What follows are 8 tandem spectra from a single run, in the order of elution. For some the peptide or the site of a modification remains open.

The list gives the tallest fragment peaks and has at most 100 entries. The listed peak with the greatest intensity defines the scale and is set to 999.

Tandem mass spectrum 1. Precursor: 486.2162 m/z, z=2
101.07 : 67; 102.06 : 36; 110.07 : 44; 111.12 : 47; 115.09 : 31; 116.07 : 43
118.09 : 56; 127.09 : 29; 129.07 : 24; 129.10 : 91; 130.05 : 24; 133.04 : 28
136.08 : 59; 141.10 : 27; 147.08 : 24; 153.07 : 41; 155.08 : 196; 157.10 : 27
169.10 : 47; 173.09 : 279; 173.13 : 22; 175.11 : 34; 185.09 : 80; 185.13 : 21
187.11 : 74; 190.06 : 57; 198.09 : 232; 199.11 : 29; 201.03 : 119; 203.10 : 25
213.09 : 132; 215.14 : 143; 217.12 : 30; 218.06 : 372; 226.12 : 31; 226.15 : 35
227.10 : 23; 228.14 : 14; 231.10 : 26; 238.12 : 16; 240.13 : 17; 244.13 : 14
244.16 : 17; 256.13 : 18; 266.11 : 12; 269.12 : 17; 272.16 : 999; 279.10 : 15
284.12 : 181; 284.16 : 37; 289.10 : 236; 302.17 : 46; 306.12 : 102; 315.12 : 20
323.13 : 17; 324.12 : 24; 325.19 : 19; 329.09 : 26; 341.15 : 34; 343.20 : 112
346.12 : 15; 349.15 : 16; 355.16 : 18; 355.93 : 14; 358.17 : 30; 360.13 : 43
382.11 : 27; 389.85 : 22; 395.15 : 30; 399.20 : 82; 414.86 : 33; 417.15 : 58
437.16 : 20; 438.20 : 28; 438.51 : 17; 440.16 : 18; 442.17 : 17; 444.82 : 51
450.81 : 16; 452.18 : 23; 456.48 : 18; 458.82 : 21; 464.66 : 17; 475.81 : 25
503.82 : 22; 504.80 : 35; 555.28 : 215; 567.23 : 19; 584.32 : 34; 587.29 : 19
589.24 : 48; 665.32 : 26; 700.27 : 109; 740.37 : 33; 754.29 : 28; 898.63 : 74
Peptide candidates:
  GC(cam)AQPDAPGV | high
PTMs: carbamidomethylation on C2 | Precursor error: +0.0 ppm | Protein's organism: Mus musculus | Order not fixed by the main ion series: G1-C2, P5-D6
Assigned peaks:
101.07: imm(Q)
118.09: y(1)
133.04: imm(C(cam))
157.10: y(2)-H2O
175.11: y(2)
190.06: a(2)
218.06: b(2)
226.12: internal-APG
272.16: y(3)
284.12: internal-PDA
289.10: b(3)
325.19: y(4)-H2O
341.15: internal-QPD
343.20: y(4)
360.13: internal-C(cam)AQ
417.15: b(4)
438.20: internal-PDAPG
555.28: y(6)
665.32: y(7)-H2O
700.27: b(7)

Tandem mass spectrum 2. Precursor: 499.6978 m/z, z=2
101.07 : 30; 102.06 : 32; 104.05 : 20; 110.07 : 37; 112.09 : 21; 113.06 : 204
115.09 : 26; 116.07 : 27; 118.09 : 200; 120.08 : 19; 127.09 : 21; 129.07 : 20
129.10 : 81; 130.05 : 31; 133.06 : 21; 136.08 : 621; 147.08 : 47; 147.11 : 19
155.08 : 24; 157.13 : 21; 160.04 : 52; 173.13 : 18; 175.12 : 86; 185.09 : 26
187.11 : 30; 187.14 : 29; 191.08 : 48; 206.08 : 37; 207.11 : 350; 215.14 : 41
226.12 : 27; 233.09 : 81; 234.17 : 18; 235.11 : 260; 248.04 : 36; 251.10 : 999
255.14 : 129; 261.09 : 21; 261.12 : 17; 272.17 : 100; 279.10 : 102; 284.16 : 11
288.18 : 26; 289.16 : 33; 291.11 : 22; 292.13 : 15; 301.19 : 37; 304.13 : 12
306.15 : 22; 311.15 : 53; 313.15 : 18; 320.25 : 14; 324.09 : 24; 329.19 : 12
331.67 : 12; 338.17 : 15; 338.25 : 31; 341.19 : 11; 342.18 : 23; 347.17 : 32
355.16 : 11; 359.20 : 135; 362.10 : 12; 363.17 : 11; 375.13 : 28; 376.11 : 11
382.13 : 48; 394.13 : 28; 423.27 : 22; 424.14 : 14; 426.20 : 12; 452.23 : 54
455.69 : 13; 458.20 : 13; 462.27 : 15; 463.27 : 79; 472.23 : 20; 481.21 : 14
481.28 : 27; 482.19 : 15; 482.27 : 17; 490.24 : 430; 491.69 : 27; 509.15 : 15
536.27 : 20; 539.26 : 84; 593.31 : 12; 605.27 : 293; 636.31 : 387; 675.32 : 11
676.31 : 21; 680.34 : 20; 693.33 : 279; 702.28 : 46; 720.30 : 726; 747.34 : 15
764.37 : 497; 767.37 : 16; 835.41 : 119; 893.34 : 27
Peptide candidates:
  DYDDMSPR | fairly high
PTMs: none | Precursor error: -0.1 ppm | Protein's organism: Mus musculus | Order not fixed by the main ion series: D1-Y2
Assigned peaks:
104.05: imm(M)
112.09: imm(R-NH3)
136.08: imm(Y)
175.12: y(1)
185.09: internal-SP
251.10: a(2)
255.14: y(2)-NH3
261.09: b(2)-H2O
272.17: y(2)
279.10: b(2)
341.19: y(3)-H2O
342.18: y(3)-NH3
359.20: y(3)
362.10: internal-DDM
376.11: b(3)-H2O
394.13: b(3)
472.23: y(4)-H2O
490.24: y(4)
509.15: b(4)
605.27: y(5)
702.28: y(6)-H2O
720.30: y(6)

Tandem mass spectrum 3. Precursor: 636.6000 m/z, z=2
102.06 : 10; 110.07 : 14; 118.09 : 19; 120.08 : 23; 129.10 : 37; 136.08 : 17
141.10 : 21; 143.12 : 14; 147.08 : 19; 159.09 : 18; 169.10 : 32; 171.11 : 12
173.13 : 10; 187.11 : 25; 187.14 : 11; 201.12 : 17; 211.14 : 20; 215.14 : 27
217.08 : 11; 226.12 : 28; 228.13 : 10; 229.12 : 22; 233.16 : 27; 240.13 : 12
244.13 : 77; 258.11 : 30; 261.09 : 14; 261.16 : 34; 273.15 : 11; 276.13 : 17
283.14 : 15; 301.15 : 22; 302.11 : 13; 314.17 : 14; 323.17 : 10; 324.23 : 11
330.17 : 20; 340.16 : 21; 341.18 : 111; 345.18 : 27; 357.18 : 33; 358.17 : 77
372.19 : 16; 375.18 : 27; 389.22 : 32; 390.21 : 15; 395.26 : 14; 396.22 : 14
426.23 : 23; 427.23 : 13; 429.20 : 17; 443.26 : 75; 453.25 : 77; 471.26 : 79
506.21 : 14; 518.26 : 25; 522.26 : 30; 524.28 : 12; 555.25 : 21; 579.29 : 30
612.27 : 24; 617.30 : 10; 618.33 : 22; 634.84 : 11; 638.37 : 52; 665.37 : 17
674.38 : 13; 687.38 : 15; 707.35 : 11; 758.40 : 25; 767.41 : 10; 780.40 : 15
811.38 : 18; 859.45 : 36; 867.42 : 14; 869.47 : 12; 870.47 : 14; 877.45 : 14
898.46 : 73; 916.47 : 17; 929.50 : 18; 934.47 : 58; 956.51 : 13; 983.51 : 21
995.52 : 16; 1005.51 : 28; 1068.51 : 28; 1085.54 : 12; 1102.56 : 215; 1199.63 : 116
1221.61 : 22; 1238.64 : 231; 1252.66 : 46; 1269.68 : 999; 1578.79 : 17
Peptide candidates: unassigned

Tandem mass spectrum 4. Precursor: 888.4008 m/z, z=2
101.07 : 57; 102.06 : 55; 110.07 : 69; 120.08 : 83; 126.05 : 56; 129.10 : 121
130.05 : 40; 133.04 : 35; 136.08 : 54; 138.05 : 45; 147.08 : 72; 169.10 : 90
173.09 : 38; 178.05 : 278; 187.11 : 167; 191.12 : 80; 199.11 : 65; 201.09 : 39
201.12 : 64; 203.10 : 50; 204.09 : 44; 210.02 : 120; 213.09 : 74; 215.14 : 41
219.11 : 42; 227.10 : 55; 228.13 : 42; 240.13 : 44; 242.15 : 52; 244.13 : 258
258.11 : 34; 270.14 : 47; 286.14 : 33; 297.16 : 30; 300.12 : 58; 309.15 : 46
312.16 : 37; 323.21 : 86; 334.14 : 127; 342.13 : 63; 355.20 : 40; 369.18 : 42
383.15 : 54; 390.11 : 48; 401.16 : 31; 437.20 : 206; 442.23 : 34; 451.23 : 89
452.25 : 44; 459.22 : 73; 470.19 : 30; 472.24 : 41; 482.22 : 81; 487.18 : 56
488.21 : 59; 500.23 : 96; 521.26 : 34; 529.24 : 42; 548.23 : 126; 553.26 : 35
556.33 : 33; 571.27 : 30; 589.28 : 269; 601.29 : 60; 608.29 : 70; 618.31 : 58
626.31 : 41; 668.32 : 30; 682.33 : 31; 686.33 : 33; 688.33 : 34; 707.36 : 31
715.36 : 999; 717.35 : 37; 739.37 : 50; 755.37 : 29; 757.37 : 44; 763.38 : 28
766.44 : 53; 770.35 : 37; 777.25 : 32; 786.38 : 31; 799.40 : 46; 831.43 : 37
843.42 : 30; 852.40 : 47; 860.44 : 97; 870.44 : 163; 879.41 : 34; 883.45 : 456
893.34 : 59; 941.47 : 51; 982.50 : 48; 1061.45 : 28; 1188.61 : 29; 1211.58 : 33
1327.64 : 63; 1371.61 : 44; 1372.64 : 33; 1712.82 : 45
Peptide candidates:
  AFDAC(cam)NDVPAPPKESSA | high
PTMs: carbamidomethylation on C5 | Precursor error: +2.2 ppm | Order not fixed by the main ion series: A1-F2, N6-D7, K13-A17
Assigned peaks:
102.06: imm(E)
120.08: imm(F)
133.04: imm(C(cam))
191.12: a(2)
219.11: b(2)
312.16: internal-DVP
323.21: internal-PPK
334.14: b(3)
355.20: internal-PKE
390.11: internal-C(cam)ND
442.23: y(9)²⁺
452.25: internal-PPKE
521.26: y(5)
601.29: y(6)-NH3
618.31: y(6)
715.36: y(7)
770.35: y(15)-H2O²⁺
777.25: b(7)-NH3
786.38: y(8)
883.45: y(9)
893.34: b(8)
982.50: y(10)
1061.45: b(10)
1211.58: y(12)
1371.61: y(13)

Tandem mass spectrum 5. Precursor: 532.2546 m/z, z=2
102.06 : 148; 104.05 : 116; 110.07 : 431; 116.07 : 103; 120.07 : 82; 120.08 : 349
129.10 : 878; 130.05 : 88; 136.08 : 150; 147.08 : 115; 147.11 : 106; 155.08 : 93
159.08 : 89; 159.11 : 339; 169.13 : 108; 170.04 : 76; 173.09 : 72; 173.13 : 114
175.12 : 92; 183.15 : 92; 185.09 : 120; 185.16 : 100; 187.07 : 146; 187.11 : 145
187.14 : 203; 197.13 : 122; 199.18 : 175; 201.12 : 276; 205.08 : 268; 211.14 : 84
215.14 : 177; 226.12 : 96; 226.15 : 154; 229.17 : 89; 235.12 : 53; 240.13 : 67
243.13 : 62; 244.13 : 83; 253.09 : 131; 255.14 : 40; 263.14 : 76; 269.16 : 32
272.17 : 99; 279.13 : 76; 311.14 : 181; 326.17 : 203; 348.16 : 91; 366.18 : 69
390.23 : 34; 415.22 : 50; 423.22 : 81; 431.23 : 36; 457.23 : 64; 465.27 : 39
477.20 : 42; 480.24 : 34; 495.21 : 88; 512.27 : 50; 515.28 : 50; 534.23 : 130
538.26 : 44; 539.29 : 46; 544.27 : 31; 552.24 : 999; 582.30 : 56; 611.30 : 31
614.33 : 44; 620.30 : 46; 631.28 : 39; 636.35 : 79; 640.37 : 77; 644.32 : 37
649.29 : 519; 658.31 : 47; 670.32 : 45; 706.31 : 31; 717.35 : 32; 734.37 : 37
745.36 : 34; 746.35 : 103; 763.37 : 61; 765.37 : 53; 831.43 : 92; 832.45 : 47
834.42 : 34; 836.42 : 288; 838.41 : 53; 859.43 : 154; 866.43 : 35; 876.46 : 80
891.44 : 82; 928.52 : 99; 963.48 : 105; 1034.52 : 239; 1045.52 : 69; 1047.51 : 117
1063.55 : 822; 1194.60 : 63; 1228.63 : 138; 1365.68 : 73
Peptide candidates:
  HDLEGPPLDA | fairly high
PTMs: none | Precursor error: -3.3 ppm | Order not fixed by the main ion series: H1-D2, D9-A10
Assigned peaks:
102.06: imm(E)
110.07: imm(H)
187.07: y(2)-H2O
205.08: y(2)
253.09: b(2)
326.17: internal-PLD
348.16: b(3)-H2O
366.18: b(3)
423.22: internal-PPLD
495.21: b(4)
512.27: y(5)
534.23: b(5)-H2O
552.24: b(5)
631.28: b(6)-H2O
649.29: b(6)
746.35: b(7)
831.43: a(8)
859.43: b(8)

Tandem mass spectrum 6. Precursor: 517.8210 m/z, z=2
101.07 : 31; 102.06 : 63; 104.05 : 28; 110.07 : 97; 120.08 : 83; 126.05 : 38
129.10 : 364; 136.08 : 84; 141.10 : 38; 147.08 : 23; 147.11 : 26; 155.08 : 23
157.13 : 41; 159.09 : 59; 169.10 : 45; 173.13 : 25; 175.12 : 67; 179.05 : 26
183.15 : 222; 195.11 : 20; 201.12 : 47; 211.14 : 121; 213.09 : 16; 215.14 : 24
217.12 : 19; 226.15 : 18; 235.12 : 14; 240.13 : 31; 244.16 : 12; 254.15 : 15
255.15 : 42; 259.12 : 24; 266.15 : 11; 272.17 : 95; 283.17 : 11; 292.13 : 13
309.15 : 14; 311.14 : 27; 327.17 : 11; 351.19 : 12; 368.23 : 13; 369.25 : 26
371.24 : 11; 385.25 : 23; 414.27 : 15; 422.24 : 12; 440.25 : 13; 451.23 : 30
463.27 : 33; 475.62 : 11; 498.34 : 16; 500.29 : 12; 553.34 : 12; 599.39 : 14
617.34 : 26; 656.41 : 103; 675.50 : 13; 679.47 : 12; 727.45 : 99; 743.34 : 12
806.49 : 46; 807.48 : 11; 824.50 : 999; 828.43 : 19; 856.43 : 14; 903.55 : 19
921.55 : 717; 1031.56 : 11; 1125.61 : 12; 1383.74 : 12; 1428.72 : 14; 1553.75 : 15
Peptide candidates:
  LPPAGTILPR | high
PTMs: none | Precursor error: -0.9 ppm | Protein's organism: Mus musculus | Order not fixed by the main ion series: none
Assigned peaks:
141.10: internal-PA-CO
169.10: internal-PA
175.12: y(1)
183.15: a(2)
195.11: internal-PP
211.14: b(2)
215.14: internal-TI
255.15: y(2)-NH3
266.15: internal-PPA
272.17: y(2)
327.17: internal-PAGT
368.23: y(3)-NH3
385.25: y(3)
440.25: internal-PAGTI
498.34: y(4)
599.39: y(5)
656.41: y(6)
727.45: y(7)
806.49: y(8)-H2O
807.48: y(8)-NH3
824.50: y(8)
903.55: y(9)-H2O
921.55: y(9)

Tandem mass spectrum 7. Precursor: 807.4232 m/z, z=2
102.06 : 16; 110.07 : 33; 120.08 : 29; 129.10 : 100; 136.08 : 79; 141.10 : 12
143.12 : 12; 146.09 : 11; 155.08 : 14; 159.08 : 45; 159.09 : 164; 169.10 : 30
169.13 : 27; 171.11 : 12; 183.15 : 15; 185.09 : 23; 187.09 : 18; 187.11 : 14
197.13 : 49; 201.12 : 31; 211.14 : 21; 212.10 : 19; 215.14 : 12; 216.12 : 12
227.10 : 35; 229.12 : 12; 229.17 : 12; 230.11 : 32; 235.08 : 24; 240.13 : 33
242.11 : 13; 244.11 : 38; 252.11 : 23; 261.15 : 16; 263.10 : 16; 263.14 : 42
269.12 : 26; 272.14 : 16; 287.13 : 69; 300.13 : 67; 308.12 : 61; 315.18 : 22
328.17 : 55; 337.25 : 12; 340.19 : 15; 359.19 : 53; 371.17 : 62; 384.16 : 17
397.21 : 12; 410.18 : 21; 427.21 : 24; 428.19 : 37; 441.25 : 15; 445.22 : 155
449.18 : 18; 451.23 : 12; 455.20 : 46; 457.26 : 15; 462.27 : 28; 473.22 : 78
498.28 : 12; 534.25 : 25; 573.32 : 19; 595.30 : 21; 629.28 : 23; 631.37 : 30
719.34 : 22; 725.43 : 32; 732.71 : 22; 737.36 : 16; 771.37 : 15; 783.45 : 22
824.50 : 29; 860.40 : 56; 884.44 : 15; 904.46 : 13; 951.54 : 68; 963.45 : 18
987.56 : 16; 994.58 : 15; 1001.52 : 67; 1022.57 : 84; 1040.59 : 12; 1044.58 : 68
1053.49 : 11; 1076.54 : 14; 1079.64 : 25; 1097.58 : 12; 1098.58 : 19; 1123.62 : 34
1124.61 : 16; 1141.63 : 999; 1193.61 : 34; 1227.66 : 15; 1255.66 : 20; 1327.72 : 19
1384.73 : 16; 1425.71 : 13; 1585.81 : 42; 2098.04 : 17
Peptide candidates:
  SAAGWPGYVRPLPAAT | high
PTMs: none | Precursor error: -2.7 ppm | Protein's organism: Mus musculus | Order not fixed by the main ion series: S1-A2, R10-L12, P13-T16
Assigned peaks:
102.06: y(1)-H2O
136.08: imm(Y)
141.10: internal-PA-CO
155.08: internal-PG
159.08: b(2)
159.09: imm(W)
169.10: internal-PA
183.15: internal-PL-CO
211.14: internal-PL
212.10: b(3)-H2O
230.11: b(3)
240.13: internal-PAA
244.11: internal-GW
263.14: internal-YV
269.12: b(4)-H2O
287.13: b(4)
359.19: y(4)
445.22: a(5)
455.20: b(5)-H2O
473.22: b(5)
573.32: internal-PGYVR
725.43: y(7)
824.50: y(8)
987.56: y(9)
1044.58: y(10)
1123.62: y(11)-H2O
1124.61: y(11)-NH3
1141.63: y(11)
1227.66: a(12)
1255.66: b(12)
1327.72: y(12)
1384.73: y(13)

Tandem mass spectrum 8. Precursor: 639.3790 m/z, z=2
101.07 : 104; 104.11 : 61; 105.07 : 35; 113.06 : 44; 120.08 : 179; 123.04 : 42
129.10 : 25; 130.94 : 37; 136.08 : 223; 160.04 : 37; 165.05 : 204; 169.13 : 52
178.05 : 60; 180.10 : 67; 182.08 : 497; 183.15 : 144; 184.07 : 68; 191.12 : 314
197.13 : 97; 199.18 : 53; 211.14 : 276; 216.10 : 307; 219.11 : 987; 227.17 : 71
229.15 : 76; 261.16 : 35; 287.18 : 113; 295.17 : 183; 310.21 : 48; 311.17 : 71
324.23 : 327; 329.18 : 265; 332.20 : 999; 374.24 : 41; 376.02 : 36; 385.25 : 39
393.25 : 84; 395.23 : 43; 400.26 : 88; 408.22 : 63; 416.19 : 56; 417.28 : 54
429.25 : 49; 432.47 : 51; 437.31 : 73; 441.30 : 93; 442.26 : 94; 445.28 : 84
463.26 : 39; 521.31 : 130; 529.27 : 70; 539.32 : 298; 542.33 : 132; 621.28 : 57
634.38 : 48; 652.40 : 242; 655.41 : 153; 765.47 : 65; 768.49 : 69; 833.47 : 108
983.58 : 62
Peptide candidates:
  AFLLPILSQIY | high
PTMs: none | Precursor error: +0.3 ppm | Order not fixed by the main ion series: A1-F2, S8-Q9
Assigned peaks:
101.07: imm(Q)
120.08: imm(F)
136.08: imm(Y)
182.08: y(1)
183.15: internal-LP-CO
191.12: a(2)
199.18: internal-LL-CO
211.14: internal-LP
216.10: internal-SQ
219.11: b(2)
227.17: internal-LL
261.16: internal-FL
295.17: y(2)
311.17: internal-LSQ-H2O
324.23: internal-LLP
329.18: internal-LSQ
332.20: b(3)
374.24: internal-FLL
417.28: a(4)
437.31: internal-LLPI
442.26: internal-ILSQ
445.28: b(4)
539.32: internal-PILSQ
542.33: b(5)
652.40: internal-PILSQI
655.41: b(6)
768.49: b(7)
833.47: y(7)
983.58: b(9)

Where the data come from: Organism of origin: Mus musculus. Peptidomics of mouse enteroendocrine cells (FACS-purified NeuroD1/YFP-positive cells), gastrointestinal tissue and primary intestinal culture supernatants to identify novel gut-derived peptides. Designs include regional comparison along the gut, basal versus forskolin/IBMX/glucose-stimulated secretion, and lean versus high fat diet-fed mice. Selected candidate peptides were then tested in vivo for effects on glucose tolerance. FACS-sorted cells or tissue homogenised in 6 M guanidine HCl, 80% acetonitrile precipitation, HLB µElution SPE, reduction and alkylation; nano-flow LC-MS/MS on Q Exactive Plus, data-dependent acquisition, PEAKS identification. The analysis was done without digesting the sample with a protease.